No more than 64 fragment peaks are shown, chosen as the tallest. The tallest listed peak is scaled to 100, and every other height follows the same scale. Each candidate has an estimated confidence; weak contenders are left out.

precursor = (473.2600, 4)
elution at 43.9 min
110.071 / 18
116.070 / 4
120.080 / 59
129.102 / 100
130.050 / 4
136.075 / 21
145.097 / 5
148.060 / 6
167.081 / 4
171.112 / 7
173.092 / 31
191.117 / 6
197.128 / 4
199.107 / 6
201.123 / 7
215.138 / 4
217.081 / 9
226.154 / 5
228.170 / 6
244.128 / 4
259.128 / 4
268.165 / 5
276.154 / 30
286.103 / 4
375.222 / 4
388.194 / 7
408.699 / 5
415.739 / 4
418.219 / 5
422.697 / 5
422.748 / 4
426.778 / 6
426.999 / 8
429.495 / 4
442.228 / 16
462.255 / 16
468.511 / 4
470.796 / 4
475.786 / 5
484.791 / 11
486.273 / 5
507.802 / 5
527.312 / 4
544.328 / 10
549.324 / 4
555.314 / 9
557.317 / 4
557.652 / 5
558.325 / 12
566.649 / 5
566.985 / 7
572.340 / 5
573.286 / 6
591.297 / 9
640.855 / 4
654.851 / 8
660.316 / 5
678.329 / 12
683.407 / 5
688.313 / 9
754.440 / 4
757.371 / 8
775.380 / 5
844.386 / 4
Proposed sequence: TPKDIKLTAFPSESVKE - near certain
PTMs: none
Chemical formula: C85H140N20O28
Calculated monoisotopic mass: 1889.0146 Da
Mass error: -2.0 ppm
Intensity explained: 52%
Residues the ladder does not order: T1-P2, K3-D4, L7-A9
Labelled peaks:
- imm(F), 120.08
- int TA, 173.09
- y2+, 276.15
- b4+, 442.23
- y4+, 462.26
- y6+, 678.33
- b10++, 558.33
- b9++, 484.79
- y5+, 591.30
- int SE, 217.08
- b5+, 555.31
- y7-H2O+, 757.37
- a2+, 171.11
- y7++, 388.19
- int VK, 228.17
- y5-H2O+, 573.29
- y1+, 148.06
- b2+, 199.11
- b9-H2O++, 475.79
- y7+, 775.38
- b6+, 683.41
- int PK, 226.15
- int TA-CO, 145.10
- y6-H2O+, 660.32
- b10-H2O++, 549.32
- y2-NH3+, 259.13
- y3+, 375.22
- int LT-H2O, 197.13
- int LT, 215.14
- y1-H2O+, 130.05
- int KD, 244.13

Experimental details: The sample under study is from Homo sapiens. Experimental condition: material: tumor tissue; clinical group: clear cell renal cell carcinoma; extract: HLA class II peptides (Tü39 and L243 immunoprecipitation). Take into account that no protease digestion was applied to these peptides. Fragmentation was carried out by HCD, with LTQ Orbitrap as the instrument.